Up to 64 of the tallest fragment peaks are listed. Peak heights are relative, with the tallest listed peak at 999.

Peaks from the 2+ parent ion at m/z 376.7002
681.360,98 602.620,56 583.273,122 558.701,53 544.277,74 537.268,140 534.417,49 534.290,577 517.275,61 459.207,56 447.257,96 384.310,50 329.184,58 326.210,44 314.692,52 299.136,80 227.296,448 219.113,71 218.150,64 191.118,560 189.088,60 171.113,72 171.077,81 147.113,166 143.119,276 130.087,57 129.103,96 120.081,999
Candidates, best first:
1. AFSTQAK, 0.98
Modifications: none
Formula: C33H53N9O11
Error: -0.8 ppm
Intensity explained: 65%
Observed mass: 751.386 Da
Fragment annotation:
681.360,98(y6) 602.620,56(n/a) 583.273,122(n/a) 558.701,53(n/a) 544.277,74(n/a) 537.268,140(n/a) 534.417,49(n/a) 534.290,577(y5) 517.275,61(n/a) 459.207,56(n/a) 447.257,96(y4) 384.310,50(n/a) 329.184,58(y3-NH3) 326.210,44(n/a) 314.692,52(n/a) 299.136,80(n/a) 227.296,448(n/a) 219.113,71(b2) 218.150,64(y2) 191.118,560(a2) 189.088,60(internal-ST) 171.113,72(n/a) 171.077,81(internal-ST-H2O) 147.113,166(y1) 143.119,276(n/a) 130.087,57(y1-NH3) 129.103,96(y1-H2O) 120.081,999(imm. F)

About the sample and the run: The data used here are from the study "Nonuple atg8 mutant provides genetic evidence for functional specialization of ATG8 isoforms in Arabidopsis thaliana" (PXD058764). Organism: Arabidopsis thaliana. Sample conditions: strain: Col-0; material: seedlings, 7-day-old; extract: streptavidin pull-down of biotinylated proteins, on-bead trypsin digest. Proteins were subjected to digestion with trypsin. Acquisition details: instrument Orbitrap Exploris 480, fragmentation HCD.